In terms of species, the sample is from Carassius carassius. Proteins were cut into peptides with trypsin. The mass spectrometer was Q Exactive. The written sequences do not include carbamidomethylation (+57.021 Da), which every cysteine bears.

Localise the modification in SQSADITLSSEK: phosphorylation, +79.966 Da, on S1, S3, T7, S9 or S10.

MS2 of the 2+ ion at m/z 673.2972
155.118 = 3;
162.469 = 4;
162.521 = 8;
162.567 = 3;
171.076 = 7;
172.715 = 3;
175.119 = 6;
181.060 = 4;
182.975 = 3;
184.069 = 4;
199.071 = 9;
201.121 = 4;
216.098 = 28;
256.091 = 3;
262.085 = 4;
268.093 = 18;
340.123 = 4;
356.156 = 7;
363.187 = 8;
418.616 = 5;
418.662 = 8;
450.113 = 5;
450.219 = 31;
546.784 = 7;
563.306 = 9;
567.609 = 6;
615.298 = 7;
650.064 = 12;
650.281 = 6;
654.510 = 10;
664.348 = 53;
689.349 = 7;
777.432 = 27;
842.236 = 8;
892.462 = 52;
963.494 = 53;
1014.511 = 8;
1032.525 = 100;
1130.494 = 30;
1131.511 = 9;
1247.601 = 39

There is a fit between b2 at 216.098 and y10 at 1130.494 and S3, and none between b2 at 216.098 and y10 at 1130.494 and S1. Judged by y6 at 664.348, y8 at 892.462 and y9 at 963.494, the fit is to S3 and not to T7. Judged by y6 at 664.348, y8 at 892.462 and y9 at 963.494, the fit is to S3 and not to S9. Answer: S3 (SQS(+79.97)ADITLSSEK).

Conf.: high
Assignments: 199.071 b2-NH3; 201.121 LS internal; 216.098 b2; 356.156 b4-H3PO4; 363.187 y3; 450.219 y4; 563.306 y5; 664.348 y6; 777.432 y7; 892.462 y8; 963.494 y9; 1032.525 y10-H3PO4; 1130.494 y10